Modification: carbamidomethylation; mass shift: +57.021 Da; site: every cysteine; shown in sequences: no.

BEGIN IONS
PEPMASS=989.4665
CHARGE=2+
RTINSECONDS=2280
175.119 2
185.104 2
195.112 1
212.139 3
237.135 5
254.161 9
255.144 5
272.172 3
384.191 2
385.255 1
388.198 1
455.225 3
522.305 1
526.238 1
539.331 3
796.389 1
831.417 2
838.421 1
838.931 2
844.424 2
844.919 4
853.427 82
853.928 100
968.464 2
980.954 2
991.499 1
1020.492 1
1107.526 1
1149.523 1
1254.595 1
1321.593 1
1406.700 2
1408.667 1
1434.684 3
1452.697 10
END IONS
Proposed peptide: [+43.0058]-GGDPRPTFSCSFSPGLPR [0.99]
Elemental formula: C85H128N26O27S; Intensity explained: 89%; Bond coverage: 9 of 17; Protein match: Advanced glycosylation end product-specific receptor (AGER, Q15109); Species: Homo sapiens; Observed mass: 1976.918 Da; Residues the ladder does not order: G1-D3, P4-R5, P6-T7, C10-S13, P14-G15
Ions assigned: 175.119 (y1 +R), 272.172 (y2 +P), 385.255 (y3 +L), 539.331 (y5 +PG), 1020.492 (y9), 1107.526 (y10 +S), 1254.595 (y11 +F), 1452.697 (y13 +PT), 853.427 (y15++ +PR), 526.238 (b5), 254.161 (y2-H2O), 255.144 (y2-NH3), 522.305 (y5-NH3), 1434.684 (y13-H2O), 796.389 (y14-NH3++), 844.424 (y15-H2O++), 844.919 (y15-NH3++), 980.954 (precursor-NH3++), 853.928 (y15++ iso1)

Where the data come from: Biological source: Homo sapiens. Enzyme used for proteolysis: trypsin. Ions fragmented via HCD.